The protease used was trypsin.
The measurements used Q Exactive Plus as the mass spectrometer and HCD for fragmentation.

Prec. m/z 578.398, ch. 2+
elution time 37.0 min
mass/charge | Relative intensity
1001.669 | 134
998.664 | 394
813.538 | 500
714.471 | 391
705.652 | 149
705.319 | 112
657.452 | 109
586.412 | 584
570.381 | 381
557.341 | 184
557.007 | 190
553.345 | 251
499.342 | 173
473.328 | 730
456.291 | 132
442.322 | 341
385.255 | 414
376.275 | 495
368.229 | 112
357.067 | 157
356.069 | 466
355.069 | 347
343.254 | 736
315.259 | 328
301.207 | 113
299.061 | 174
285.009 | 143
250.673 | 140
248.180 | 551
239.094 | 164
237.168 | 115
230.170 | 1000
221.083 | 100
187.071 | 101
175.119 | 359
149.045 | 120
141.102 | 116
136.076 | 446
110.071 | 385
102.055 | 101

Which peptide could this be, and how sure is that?
[TMT6plex]-IVGAPLK[TMT6plex], probability 0.99

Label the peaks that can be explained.
230.170 = cleaved tag, 315.259 = a1, 343.254 = b1, 376.275 = y1, 442.322 = b2, 499.342 = b3, 570.381 = b4, 586.412 = y3, 657.452 = y4, 714.471 = y5, 813.538 = y6

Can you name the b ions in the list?
b1, b2, b3 and b4.

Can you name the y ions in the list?
y1, y3, y4, y5 and y6.